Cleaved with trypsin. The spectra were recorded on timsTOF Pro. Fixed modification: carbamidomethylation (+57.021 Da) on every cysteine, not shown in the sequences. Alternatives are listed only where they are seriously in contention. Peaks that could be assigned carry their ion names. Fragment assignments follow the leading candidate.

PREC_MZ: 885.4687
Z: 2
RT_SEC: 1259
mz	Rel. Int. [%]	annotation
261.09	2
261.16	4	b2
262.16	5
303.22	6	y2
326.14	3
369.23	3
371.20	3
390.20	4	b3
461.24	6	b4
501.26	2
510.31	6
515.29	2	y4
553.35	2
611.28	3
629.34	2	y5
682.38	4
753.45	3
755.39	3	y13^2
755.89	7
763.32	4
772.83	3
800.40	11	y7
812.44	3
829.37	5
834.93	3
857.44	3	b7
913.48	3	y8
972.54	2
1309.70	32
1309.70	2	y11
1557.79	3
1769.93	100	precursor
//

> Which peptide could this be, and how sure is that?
{"IFEAPWILGNNPDKR": "confident"}